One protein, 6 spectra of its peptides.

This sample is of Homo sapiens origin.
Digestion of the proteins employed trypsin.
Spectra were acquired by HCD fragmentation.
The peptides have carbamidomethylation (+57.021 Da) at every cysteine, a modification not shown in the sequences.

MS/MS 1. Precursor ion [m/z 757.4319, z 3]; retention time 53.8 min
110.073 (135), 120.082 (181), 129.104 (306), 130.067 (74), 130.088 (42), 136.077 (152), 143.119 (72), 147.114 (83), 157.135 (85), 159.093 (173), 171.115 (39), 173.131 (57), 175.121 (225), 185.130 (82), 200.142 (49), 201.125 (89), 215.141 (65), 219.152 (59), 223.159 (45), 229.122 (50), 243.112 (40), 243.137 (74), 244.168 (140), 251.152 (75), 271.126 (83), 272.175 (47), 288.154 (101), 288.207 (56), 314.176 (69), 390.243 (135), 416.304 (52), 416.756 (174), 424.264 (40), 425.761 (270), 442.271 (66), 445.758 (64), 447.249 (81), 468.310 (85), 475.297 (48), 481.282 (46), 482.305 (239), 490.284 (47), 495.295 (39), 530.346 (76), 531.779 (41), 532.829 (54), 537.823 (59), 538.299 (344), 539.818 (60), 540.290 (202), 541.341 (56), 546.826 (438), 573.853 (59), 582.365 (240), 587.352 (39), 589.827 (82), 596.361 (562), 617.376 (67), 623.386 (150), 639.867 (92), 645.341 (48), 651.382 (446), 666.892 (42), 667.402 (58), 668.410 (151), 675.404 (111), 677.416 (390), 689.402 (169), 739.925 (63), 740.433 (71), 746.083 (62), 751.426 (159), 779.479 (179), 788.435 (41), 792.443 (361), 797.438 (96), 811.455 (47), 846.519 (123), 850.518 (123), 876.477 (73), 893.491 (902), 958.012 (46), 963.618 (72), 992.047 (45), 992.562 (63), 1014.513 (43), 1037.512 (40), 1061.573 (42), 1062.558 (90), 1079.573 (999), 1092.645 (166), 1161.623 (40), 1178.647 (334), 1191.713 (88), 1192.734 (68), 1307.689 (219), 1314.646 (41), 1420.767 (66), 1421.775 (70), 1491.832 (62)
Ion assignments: 175.121 -> y1 +R, 288.207 -> y2 +I, 416.304 -> y3 +K, 530.346 -> y4 +N, 677.416 -> y5 +F, 792.443 -> y6 +D, 893.491 -> y7 +T, 447.249 -> y7 2+, 1079.573 -> y8 +W, 540.290 -> y8 2+, 1178.647 -> y9 +V, 589.827 -> y9 2+, 1307.689 -> y10 +E, 1420.767 -> y11 +L, 288.154 -> b2 +MR, 201.125 -> b3 2+ +I, 538.299 -> b4 +H, 651.382 -> b5 +L, 779.479 -> b6 +K, 390.243 -> b6 2+, 850.518 -> b7 +A, 425.761 -> b7 2+, 482.305 -> b8 2+ +L, 1092.645 -> b9 +E, 546.826 -> b9 2+, 1191.713 -> b10 +V, 596.361 -> b10 2+, 689.402 -> b11 2+ +W, 739.925 -> b12 2+ +T, 797.438 -> b13 2+ +D, 992.047 -> b16 2+ +FNK, 200.142 -> y3-NH3 2+, 1061.573 -> y8-H2O, 1062.558 -> y8-NH3, 531.779 -> y8-NH3 2+, 1161.623 -> y9-NH3, 645.341 -> y10-H2O 2+, 271.126 -> b2-NH3, 416.756 -> b7-H2O 2+, 537.823 -> b9-H2O 2+, 587.352 -> b10-H2O 2+, 788.435 -> b13-H2O 2+, 623.386 -> a5, 751.426 -> parent-H2O 3+, 157.135 -> int AL-CO, 185.130 -> int AL, 215.141 -> int LE-CO, 223.159 -> int IH-CO, 229.122 -> int EV, 243.137 -> int LE, 251.152 -> int IH, 314.176 -> int ALE, 442.271 -> int KALE, 110.073 -> imm H, 120.082 -> imm F, 159.093 -> imm W, 740.433 -> b12 2+ 13C, 1421.775 -> y11 13C
Peptide: MRIHLKALEVWTDFNKIR, secure, 99%

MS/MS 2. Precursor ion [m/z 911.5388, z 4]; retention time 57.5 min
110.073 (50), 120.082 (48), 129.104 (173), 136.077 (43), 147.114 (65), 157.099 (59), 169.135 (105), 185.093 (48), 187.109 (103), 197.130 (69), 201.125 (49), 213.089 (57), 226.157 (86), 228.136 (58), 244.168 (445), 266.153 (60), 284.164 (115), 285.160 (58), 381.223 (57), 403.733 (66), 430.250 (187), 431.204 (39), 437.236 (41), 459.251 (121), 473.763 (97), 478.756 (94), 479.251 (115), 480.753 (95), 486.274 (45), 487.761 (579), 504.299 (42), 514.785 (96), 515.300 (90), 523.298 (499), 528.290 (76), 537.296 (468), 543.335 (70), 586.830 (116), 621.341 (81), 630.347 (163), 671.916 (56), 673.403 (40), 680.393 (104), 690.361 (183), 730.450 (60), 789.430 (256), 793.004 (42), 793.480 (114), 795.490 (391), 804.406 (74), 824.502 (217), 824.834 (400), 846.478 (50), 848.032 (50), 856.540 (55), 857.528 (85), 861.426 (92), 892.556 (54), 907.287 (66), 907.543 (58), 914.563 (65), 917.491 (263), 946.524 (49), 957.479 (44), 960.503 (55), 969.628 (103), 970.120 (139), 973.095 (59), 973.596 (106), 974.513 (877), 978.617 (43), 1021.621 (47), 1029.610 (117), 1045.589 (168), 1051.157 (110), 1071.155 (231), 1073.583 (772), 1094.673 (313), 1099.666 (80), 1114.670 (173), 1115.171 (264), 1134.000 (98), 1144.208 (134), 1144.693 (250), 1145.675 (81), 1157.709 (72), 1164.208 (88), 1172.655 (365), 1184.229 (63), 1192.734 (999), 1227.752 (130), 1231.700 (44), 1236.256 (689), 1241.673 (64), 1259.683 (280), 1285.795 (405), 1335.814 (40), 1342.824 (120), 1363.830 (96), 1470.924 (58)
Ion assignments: 147.114 -> y1 +K, 244.168 -> y2 +P, 430.250 -> y3 +W, 543.335 -> y4 +L, 680.393 -> y5 +H, 793.480 -> y6 +L, 892.556 -> y7 +V, 1029.610 -> y8 +H, 1157.709 -> y9 +K, 1285.795 -> y10 +K, 1342.824 -> y11 +G, 671.916 -> y11 2+, 1470.924 -> y12 +K, 856.540 -> y14 2+ +QL, 969.628 -> y16 2+ +LL, 1051.157 -> y17 2+ +Y, 1094.673 -> y18 2+ +S, 1144.208 -> y19 2+ +V, 1192.734 -> y20 2+ +P, 795.490 -> y20 3+, 1236.256 -> y21 2+ +S, 824.502 -> y21 3+, 857.528 -> y22 3+ +V, 1363.830 -> y24 2+ +GV, 201.125 -> b2 +LS, 504.299 -> b4 +FR, 690.361 -> b6 +GE, 789.430 -> b7 +V, 917.491 -> b8 +Q, 459.251 -> b8 2+, 974.513 -> b9 +G, 487.761 -> b9 2+, 1073.583 -> b10 +V, 537.296 -> b10 2+, 1172.655 -> b11 +V, 586.830 -> b11 2+, 1259.683 -> b12 +S, 630.347 -> b12 2+, 1134.000 -> b30 3+, 129.104 -> y1-H2O, 226.157 -> y2-H2O, 848.032 -> y14-NH3 2+, 1184.229 -> y20-NH3 2+, 957.479 -> b9-NH3, 478.756 -> b9-H2O 2+, 479.251 -> b9-NH3 2+, 528.290 -> b10-H2O 2+, 1241.673 -> b12-H2O, 621.341 -> b12-H2O 2+, 946.524 -> a9, 1045.589 -> a10, 1231.700 -> a12, 907.287 -> parent-NH3 4+, 157.099 -> int GV, 169.135 -> int PV-CO, 185.093 -> int SP, 187.109 -> int VS, 197.130 -> int PV, 228.136 -> int VQ, 266.153 -> int VSP-H2O, 284.164 -> int VSP, 285.160 -> int VQG, 437.236 -> int HLW, 673.403 -> int PVSYLL, 110.073 -> imm H, 120.082 -> imm F, 136.077 -> imm Y, 824.834 -> y21 3+ 13C, 907.543 -> parent-NH3 4+ 13C
Peptide: LSFRGEVQGVVSPVSYLLQLKGKKHVLHLWPK, secure, 99%

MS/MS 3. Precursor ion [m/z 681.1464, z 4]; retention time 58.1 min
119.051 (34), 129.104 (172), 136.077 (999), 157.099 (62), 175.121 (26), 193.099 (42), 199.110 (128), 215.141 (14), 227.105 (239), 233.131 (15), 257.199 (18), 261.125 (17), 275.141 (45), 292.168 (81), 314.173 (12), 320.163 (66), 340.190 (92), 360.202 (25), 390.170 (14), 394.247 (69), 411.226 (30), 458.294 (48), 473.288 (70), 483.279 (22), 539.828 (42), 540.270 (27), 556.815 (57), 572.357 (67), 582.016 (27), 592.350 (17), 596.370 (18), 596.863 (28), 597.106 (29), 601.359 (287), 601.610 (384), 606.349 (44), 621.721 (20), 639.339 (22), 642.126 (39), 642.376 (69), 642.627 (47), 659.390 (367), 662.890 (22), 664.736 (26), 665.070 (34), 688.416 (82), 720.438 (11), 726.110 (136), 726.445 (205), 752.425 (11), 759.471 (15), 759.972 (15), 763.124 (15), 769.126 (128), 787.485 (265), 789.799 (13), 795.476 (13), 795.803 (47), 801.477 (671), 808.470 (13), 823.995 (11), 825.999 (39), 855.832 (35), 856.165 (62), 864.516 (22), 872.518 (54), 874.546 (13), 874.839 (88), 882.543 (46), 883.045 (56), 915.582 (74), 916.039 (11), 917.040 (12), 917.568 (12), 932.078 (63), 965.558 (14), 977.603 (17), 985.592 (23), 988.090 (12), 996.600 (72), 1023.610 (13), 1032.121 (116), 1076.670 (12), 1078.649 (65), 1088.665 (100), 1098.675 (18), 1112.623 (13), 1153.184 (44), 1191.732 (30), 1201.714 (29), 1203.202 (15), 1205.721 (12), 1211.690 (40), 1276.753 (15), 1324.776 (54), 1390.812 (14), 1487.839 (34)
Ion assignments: 175.121 -> y1 +R, 360.202 -> y3 +NA, 473.288 -> y4 +L, 572.357 -> y5 +V, 659.390 -> y6 +S, 787.485 -> y7 +K, 394.247 -> y7 2+, 915.582 -> y8 +K, 458.294 -> y8 2+, 1078.649 -> y9 +Y, 539.828 -> y9 2+, 1191.732 -> y10 +I, 596.370 -> y10 2+, 825.999 -> y14 2+, 882.543 -> y15 2+ +L, 932.078 -> y16 2+ +V, 621.721 -> y16 3+, 996.600 -> y17 2+ +E, 664.736 -> y17 3+, 1032.121 -> y18 2+ +A, 688.416 -> y18 3+, 1088.665 -> y19 2+ +L, 726.110 -> y19 3+, 1153.184 -> y20 2+ +E, 769.126 -> y20 3+, 1201.714 -> y21 2+ +P, 801.477 -> y21 3+, 601.359 -> y21 4+, 855.832 -> y22 3+ +Y, 642.126 -> y22 4+, 874.839 -> y23 3+ +G, 157.099 -> b2 +VG, 320.163 -> b3 +Y, 988.090 -> y17-NH3 2+, 1023.610 -> y18-NH3 2+, 129.104 -> a2, 292.168 -> a3, 199.110 -> int PE-CO, 227.105 -> int PE, 233.131 -> int YP-CO, 257.199 -> int KK, 261.125 -> int YP, 314.173 -> int ELA, 340.190 -> int PEL, 390.170 -> int YPE, 411.226 -> int PELA, 540.270 -> int PELAE, 639.339 -> int PELAEV, 136.077 -> imm Y, 601.610 -> y21 4+ 13C, 642.376 -> y22 4+ 13C, 642.627 -> y22 4+ 13C2, 665.070 -> y17 3+ 13C, 726.445 -> y19 3+ 13C, 856.165 -> y22 3+ 13C, 883.045 -> y15 2+ 13C
Peptide: VGYPELAEVLGRFVIYKKSVLNAR, secure, 99%

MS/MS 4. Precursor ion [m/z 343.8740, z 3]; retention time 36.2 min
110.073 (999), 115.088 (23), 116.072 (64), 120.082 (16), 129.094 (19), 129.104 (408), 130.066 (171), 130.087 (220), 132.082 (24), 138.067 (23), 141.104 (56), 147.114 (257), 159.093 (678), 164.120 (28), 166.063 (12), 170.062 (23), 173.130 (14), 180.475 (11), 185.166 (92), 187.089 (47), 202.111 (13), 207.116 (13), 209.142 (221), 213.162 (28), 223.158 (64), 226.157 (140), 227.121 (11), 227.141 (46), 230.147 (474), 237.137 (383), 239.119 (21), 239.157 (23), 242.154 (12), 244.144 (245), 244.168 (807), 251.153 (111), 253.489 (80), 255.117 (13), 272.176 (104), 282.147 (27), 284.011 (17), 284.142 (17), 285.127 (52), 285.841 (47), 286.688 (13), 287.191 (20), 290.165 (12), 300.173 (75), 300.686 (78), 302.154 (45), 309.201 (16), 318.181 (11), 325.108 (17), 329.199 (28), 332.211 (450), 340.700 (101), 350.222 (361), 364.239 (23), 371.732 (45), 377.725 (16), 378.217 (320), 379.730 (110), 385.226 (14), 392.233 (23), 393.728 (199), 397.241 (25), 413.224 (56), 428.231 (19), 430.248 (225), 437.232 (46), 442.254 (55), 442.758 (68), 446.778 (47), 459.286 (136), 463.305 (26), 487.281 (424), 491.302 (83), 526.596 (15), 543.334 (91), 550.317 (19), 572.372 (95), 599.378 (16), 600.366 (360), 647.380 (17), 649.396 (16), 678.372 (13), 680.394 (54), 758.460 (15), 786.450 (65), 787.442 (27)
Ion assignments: 147.114 -> y1 +K, 244.168 -> y2 +P, 430.248 -> y3 +W, 543.334 -> y4 +L, 680.394 -> y5 +H, 340.700 -> y5 2+, 397.241 -> y6 2+ +L, 446.778 -> y7 2+ +V, 237.137 -> b2 +HV, 350.222 -> b3 +L, 487.281 -> b4 +H, 244.144 -> b4 2+, 600.366 -> b5 +L, 300.686 -> b5 2+, 786.450 -> b6 +W, 393.728 -> b6 2+, 442.254 -> b7 2+ +P, 129.104 -> y1-H2O, 130.087 -> y1-NH3, 226.157 -> y2-H2O, 227.141 -> y2-NH3, 413.224 -> y3-NH3, 207.116 -> y3-NH3 2+, 332.211 -> b3-H2O, 209.142 -> a2, 459.286 -> a4, 572.372 -> a5, 185.166 -> int VL-CO, 213.162 -> int VL, 223.158 -> int LH-CO, 251.153 -> int LH, 272.176 -> int LW-CO, 284.142 -> int WP, 300.173 -> int LW, 364.239 -> int LHL, 437.232 -> int HLW, 463.305 -> int VLHL, 550.317 -> int LHLW, 110.073 -> imm H, 159.093 -> imm W
Peptide: HVLHLWPK, secure, 99%

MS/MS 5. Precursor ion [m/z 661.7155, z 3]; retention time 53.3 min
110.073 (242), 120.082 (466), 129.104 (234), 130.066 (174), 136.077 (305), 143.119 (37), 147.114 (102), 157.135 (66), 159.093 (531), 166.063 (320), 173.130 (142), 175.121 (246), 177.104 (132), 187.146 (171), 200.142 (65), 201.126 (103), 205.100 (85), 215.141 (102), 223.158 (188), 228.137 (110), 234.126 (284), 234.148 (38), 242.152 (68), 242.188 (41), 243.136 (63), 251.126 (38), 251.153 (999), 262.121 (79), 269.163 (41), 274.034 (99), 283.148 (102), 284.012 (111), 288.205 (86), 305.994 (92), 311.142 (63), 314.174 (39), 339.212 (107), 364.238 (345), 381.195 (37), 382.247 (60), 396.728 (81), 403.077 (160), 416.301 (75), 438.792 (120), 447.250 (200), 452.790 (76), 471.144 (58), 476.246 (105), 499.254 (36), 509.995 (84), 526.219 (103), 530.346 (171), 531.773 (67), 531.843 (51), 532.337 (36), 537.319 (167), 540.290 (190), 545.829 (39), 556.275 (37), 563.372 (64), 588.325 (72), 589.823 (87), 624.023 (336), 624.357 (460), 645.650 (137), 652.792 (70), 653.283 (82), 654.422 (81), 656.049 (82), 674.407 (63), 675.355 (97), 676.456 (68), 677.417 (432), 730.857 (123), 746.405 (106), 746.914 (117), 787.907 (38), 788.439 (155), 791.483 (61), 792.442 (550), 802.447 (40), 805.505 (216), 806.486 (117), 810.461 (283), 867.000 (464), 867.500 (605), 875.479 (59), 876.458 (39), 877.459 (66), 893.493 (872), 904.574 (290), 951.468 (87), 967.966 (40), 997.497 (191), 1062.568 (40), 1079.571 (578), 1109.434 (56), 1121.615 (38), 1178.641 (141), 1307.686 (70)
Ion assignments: 175.121 -> y1 +R, 288.205 -> y2 +I, 416.301 -> y3 +K, 530.346 -> y4 +N, 677.417 -> y5 +F, 339.212 -> y5 2+, 792.442 -> y6 +D, 396.728 -> y6 2+, 893.493 -> y7 +T, 447.250 -> y7 2+, 1079.571 -> y8 +W, 540.290 -> y8 2+, 1178.641 -> y9 +V, 589.823 -> y9 2+, 1307.686 -> y10 +E, 746.405 -> y12 2+ +AL, 810.461 -> y13 2+ +K, 867.000 -> y14 2+ +L, 624.023 -> y15 3+ +H, 251.153 -> b2 +IH, 364.238 -> b3 +L, 563.372 -> b5 +KA, 676.456 -> b6 +L, 805.505 -> b7 +E, 904.574 -> b8 +V, 452.790 -> b8 2+, 545.829 -> b9 2+ +W, 200.142 -> y3-NH3 2+, 875.479 -> y7-H2O, 876.458 -> y7-NH3, 531.773 -> y8-NH3 2+, 537.319 -> b9-NH3 2+, 223.158 -> a2, 215.141 -> int LE-CO, 234.126 -> int FN-CO, 242.188 -> int LK, 243.136 -> int LE, 262.121 -> int FN, 314.174 -> int ALE, 110.073 -> imm H, 120.082 -> imm F, 159.093 -> imm W, 624.357 -> y15 3+ 13C, 746.914 -> y12 2+ 13C, 867.500 -> y14 2+ 13C
Peptide: IHLKALEVWTDFNKIR, secure, 99%

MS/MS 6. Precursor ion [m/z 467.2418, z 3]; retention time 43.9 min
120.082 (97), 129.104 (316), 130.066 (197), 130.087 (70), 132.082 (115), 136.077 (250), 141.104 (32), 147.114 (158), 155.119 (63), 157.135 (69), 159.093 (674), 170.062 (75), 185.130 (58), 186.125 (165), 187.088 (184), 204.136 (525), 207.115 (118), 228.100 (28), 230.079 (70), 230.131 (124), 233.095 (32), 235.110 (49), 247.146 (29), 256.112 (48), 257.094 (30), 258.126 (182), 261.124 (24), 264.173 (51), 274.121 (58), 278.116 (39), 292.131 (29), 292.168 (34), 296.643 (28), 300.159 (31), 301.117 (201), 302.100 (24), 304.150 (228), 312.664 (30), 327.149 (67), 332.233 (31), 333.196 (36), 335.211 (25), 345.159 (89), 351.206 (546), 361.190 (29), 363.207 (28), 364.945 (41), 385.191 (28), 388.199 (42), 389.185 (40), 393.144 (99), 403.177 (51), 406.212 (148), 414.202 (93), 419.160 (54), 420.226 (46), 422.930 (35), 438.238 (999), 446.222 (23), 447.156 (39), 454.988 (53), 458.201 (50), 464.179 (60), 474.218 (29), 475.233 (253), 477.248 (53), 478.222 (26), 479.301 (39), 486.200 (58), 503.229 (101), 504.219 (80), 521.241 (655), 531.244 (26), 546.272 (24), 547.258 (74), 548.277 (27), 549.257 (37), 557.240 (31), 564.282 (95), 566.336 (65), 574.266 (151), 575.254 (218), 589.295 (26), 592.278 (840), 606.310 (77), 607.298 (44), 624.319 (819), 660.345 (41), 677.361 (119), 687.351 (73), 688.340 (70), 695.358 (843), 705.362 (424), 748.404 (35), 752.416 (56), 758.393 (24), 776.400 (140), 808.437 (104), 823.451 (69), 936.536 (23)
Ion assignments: 147.114 -> y1 +K, 204.136 -> y2 +G, 351.206 -> y3 +F, 438.238 -> y4 +S, 624.319 -> y5 +W, 312.664 -> y5 2+, 695.358 -> y6 +A, 808.437 -> y7 +L, 292.168 -> b2 +KY, 406.212 -> b3 +N, 521.241 -> b4 +D, 261.124 -> b4 2+, 592.278 -> b5 +A, 296.643 -> b5 2+, 705.362 -> b6 +L, 776.400 -> b7 +A, 129.104 -> y1-H2O, 130.087 -> y1-NH3, 186.125 -> y2-H2O, 333.196 -> y3-H2O, 420.226 -> y4-H2O, 606.310 -> y5-H2O, 607.298 -> y5-NH3, 304.150 -> y5-NH3 2+, 546.272 -> y10-NH3 2+, 388.199 -> b3-H2O, 389.185 -> b3-NH3, 503.229 -> b4-H2O, 504.219 -> b4-NH3, 574.266 -> b5-H2O, 575.254 -> b5-NH3, 687.351 -> b6-H2O, 688.340 -> b6-NH3, 758.393 -> b7-H2O, 264.173 -> a2, 564.282 -> a5, 748.404 -> a7, 157.135 -> int AL-CO, 185.130 -> int AL, 207.115 -> int SF-CO, 230.079 -> int ND, 230.131 -> int AW-CO, 235.110 -> int SF, 256.112 -> int WS-H2O, 258.126 -> int AW, 274.121 -> int WS, 278.116 -> int YN, 292.131 -> int SFG, 300.159 -> int DAL, 301.117 -> int NDA, 327.149 -> int AWS-H2O, 345.159 -> int AWS, 393.144 -> int YND, 414.202 -> int NDAL, 464.179 -> int YNDA, 120.082 -> imm F, 136.077 -> imm Y, 159.093 -> imm W
Peptide: KYNDALAWSFGK, secure, 99%

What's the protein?
Disintegrin and metalloproteinase domain-containing protein 30 (ADAM30, Q9UKF2).

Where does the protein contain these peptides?
LSFRGEVQGVVSPVSYLLQLKGKKHVLHLWPK (49-80), HVLHLWPK (73-80), MRIHLKALEVWTDFNKIR (246-263), IHLKALEVWTDFNKIR (248-263), VGYPELAEVLGRFVIYKKSVLNAR (264-287), KYNDALAWSFGK (300-311).

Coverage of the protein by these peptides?
11% of the protein: 86 of 790 residues.